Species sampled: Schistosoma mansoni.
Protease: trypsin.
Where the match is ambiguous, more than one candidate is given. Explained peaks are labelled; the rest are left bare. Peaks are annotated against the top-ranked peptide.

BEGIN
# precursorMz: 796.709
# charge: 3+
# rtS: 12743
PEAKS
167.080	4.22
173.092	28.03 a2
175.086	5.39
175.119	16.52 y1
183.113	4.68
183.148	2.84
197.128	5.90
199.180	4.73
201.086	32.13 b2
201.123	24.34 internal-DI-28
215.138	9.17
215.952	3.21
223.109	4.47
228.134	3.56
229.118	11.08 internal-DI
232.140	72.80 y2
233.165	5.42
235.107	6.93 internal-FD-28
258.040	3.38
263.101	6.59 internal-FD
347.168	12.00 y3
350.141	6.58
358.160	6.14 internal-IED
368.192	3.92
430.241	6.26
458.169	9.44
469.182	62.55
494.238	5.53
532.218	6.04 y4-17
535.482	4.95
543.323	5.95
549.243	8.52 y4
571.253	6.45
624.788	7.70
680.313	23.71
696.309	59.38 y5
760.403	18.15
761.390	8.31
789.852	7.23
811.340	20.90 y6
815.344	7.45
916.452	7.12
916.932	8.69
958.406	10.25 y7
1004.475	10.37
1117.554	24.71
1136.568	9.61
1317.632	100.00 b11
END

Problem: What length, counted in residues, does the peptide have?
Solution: It contains 19 residues.

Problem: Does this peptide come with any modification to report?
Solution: Yep: oxidation on W16.

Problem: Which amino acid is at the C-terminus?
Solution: R, that is, arginine.

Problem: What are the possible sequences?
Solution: AEIEDIREVFDLFDFW[Oxidation]DGR
Certainty: 0.90

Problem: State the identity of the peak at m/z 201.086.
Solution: m/z 201.086 is due to b2, that is, the first 2 residues (AE), charge 1+.

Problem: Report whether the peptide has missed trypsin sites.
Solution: 1, on the C-terminal side of R7.

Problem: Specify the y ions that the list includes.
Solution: y1, y2, y3, y4, y5, y6 and y7.

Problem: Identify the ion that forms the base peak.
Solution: At m/z 1317.632: b11, corresponding to the first 11 residues (AEIEDIREVFD), charge 1+.